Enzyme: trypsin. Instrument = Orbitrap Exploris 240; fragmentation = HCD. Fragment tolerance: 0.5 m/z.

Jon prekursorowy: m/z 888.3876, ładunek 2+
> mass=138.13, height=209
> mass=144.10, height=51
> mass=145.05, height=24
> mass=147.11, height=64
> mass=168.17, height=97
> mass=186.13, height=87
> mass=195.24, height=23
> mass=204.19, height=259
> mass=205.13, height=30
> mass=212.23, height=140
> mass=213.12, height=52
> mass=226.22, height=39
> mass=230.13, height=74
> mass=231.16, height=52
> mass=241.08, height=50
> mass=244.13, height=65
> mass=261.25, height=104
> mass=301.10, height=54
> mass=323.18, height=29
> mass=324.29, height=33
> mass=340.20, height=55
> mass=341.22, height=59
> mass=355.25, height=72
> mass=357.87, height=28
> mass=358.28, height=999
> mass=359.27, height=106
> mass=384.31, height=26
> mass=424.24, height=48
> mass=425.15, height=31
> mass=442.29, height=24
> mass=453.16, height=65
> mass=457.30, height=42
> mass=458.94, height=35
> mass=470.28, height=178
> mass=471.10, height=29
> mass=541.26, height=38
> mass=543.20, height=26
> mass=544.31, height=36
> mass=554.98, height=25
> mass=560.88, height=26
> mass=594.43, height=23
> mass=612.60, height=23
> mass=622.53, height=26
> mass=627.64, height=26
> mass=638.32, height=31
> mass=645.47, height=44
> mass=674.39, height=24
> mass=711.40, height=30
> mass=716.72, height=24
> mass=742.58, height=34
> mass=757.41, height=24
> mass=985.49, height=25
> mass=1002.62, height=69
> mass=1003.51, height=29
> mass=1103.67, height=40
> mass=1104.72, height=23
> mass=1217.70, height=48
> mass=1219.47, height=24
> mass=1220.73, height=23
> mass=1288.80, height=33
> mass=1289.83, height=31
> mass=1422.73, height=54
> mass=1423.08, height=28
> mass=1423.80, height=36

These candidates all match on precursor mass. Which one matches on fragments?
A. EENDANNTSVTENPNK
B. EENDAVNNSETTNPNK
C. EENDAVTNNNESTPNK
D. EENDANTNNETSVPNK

Final answer: D, EENDANTNNETSVPNK.

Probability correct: 99%
Ions assigned: 358.28 (y3); 470.28 (b4-H2O); 359.27 (y3 13C); 261.25 (y2); 355.25 (b3-H2O); 244.13 (y2-NH3); 147.11 (y1); 341.22 (y3-NH3); 340.20 (y3-H2O); 241.08 (b2-H2O); 1217.70 (y11); 645.47 (y6); 457.30 (y4); 1103.67 (y10); 541.26 (b5-H2O); 544.31 (y5); 1288.80 (y12); 1289.83 (y12 13C); 471.10 (b4-H2O 13C); 757.41 (b7-NH3); 1104.72 (y10 13C)